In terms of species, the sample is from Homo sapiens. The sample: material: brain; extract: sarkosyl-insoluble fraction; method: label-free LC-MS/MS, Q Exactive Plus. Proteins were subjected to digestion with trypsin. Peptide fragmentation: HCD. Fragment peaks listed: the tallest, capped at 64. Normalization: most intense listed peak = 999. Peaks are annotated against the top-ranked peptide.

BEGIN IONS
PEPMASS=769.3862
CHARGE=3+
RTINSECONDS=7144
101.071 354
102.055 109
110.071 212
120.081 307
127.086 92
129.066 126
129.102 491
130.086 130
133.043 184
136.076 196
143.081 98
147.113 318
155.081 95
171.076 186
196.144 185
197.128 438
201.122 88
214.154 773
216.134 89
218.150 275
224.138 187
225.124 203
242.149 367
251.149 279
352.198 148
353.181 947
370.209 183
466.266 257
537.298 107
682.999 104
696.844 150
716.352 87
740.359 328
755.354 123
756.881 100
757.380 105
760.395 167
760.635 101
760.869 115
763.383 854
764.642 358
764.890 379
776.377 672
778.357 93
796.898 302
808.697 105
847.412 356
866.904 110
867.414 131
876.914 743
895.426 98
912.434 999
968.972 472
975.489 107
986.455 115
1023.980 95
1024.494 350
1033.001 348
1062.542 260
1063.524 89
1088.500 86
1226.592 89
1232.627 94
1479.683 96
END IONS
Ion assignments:
- 147.113: y(1) +K
- 218.150: y(2) +A
- 776.377: y(8)
- 847.412: y(9) +A
- 1062.542: y(11) +SK
- 696.844: y(14)^2 +C[Carbamidomethyl]GL
- 740.359: y(15)^2 +S
- 796.898: y(16)^2 +L
- 876.914: y(17)^2 +C[Carbamidomethyl]
- 912.434: y(18)^2 +A
- 968.972: y(19)^2 +L
- 1033.001: y(20)^2 +Q
- 242.149: b(2) +QI
- 370.209: b(3) +Q
- 129.102: y(1)-18
- 130.086: y(1)-17
- 201.122: y(2)-17
- 1024.494: y(20)-17^2
- 224.138: b(2)-18
- 225.124: b(2)-17
- 352.198: b(3)-18
- 353.181: b(3)-17
- 466.266: b(4)-17
- 537.298: b(5)-17
- 1226.592: b(11)-18
- 756.881: b(14)-18^2
- 757.380: b(14)-17^2
- 101.071: a(1)
- 214.154: a(2)
- 763.383: prec-18^3
- 216.134: internal SK
- 102.055: immonium E
- 133.043: immonium C(cam)
Proposed sequence: QIQLAC[Carbamidomethyl]LSC[Carbamidomethyl]GLSKAPSSSAEAK [high, 99%]
Mods: carbamidomethylation on C6 and carbamidomethylation on C9
Bonds covered: 12 of 21
Species: Homo sapiens
Stretches of unproven order: Q1-I2, C9-L11, S12-K13, P15-E20